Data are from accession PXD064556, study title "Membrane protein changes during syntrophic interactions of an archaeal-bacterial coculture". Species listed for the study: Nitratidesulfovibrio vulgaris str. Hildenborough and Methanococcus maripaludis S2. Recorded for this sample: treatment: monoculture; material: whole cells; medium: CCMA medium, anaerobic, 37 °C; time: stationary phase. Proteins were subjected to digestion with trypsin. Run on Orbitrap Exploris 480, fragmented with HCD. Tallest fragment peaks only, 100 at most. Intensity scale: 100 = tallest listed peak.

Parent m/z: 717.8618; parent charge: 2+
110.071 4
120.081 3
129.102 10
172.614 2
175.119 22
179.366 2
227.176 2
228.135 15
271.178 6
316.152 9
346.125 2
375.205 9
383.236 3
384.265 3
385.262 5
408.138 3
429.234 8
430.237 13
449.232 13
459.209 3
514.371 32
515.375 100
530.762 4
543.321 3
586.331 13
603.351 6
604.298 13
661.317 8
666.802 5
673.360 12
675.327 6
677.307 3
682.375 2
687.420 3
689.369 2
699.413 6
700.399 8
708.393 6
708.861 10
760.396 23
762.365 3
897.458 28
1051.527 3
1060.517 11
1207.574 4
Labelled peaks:
175.119,y1
586.331,y6
673.360,y7
760.396,y8
897.458,y9
449.232,y9²⁺
1060.517,y10
530.762,y10²⁺
1207.574,y11
604.298,y11²⁺
661.317,y12²⁺
228.135,b2
375.205,b3
675.327,b5
762.365,b6
708.861,p-H2O²⁺
110.071,immonium H
120.081,immonium F
Peptide call: LNFYHSSPGVGTR (secure)
Modified residues: none
Molecular formula: C64H95N19O19
Observed mass: 1433.709 Da
Residues the ladder does not order: P8-T12